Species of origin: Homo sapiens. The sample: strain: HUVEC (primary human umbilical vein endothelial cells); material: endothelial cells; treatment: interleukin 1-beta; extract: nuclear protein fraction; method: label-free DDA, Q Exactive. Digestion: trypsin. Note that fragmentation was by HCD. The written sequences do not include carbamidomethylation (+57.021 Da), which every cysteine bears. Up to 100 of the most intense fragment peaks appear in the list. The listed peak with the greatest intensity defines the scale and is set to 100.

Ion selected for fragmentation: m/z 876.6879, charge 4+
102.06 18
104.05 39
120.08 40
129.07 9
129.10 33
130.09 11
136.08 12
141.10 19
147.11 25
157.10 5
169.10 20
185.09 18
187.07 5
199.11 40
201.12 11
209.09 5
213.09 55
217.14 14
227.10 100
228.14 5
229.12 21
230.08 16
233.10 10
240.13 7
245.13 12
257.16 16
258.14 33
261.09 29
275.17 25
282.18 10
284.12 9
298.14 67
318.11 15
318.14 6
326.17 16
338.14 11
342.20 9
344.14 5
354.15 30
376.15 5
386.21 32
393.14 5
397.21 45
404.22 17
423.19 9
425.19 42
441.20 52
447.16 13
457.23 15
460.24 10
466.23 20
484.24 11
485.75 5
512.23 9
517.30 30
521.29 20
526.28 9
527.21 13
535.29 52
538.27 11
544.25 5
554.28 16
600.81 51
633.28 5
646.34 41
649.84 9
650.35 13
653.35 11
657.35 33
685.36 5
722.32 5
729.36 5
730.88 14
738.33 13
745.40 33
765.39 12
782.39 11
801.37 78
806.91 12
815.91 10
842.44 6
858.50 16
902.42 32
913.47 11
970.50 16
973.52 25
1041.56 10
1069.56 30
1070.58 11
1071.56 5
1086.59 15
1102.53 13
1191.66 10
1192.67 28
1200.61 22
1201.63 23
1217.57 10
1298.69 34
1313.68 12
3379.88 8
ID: KAERDELAGVMIFSTMEPEAPDLDLVEIEQK
ID confidence: very strong
Calculated monoisotopic mass: 3502.7211 Da; Precursor mass error: +0.4 ppm; Intensity explained: 54%; Bond coverage: 20 of 30; Organism: Homo sapiens; Neutral mass: 3502.722 Da
Fragment assignments: 102.06 imm E; 104.05 imm M; 120.08 imm F; 129.10 y1-H2O; 130.09 y1-NH3; 147.11 y1; 228.14 int. AGV; 257.16 y2-H2O; 258.14 y2-NH3; 275.17 y2; 284.12 int. APD; 298.14 int. PEA; 326.17 int. PDL; 342.20 int. LDL; 344.14 int. DLD; 386.21 y3-H2O; 397.21 int. APDL; 404.22 y3; 441.20 int. PDLD; 457.23 b8²⁺; 485.75 b9²⁺; 517.30 y4; 526.28 b10-H2O²⁺; 535.29 b10²⁺; 554.28 int. PDLDL; 600.81 b11²⁺; 646.34 y5; 649.84 y11²⁺; 650.35 y11²⁺ M+1; 653.35 int. PDLDLV; 657.35 b12²⁺; 685.36 y12²⁺; 729.36 b6; 730.88 b13²⁺; 745.40 y6; 765.39 b14-H2O²⁺; 815.91 b15-H2O²⁺; 842.44 b7; 858.50 y7; 913.47 b8; 970.50 b9; 973.52 y8; 1069.56 b10; 1086.59 y9; 1200.61 b11; 1201.63 y10; 1298.69 y11; 1313.68 b12